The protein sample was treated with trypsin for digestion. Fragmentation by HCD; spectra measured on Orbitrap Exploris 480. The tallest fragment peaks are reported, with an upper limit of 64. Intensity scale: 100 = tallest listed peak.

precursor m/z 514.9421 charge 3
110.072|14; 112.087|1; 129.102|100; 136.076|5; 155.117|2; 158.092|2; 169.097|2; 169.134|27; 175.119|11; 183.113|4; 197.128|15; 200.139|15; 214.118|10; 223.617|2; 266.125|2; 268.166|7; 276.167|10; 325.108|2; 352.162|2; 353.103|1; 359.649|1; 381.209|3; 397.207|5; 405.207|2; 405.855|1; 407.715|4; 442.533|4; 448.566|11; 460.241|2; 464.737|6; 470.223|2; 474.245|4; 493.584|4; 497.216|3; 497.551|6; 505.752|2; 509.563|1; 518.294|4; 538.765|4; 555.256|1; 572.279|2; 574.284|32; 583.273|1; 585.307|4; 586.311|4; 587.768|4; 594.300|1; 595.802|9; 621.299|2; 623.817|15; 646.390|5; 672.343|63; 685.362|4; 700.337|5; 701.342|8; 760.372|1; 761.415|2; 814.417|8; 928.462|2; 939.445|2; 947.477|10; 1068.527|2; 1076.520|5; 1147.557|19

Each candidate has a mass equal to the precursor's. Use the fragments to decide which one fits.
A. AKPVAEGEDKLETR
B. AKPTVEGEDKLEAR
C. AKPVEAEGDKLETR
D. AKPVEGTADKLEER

Candidate A. Count the b and y ions that match: 16 for A, 4 for B, 14 for C and 6 for D.

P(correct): 99%
Peak assignments:
mz,ion
175.12,y(1)
276.17,y(2)
405.21,y(3)
518.29,y(4)
646.39,y(5)
761.42,y(6)
381.21,y(6)(2+)
947.48,y(8)
474.25,y(8)(2+)
1076.52,y(9)
538.77,y(9)(2+)
1147.56,y(10)
574.28,y(10)(2+)
623.82,y(11)(2+)
672.34,y(12)(2+)
448.57,y(12)(3+)
200.14,b(2)
158.09,y(1)-NH3
183.11,b(2)-NH3
169.13,PV-CO internal
197.13,PV internal
268.17,PVA internal
397.21,PVAE internal
583.27,PVAEGE internal
112.09,R-NH3 immonium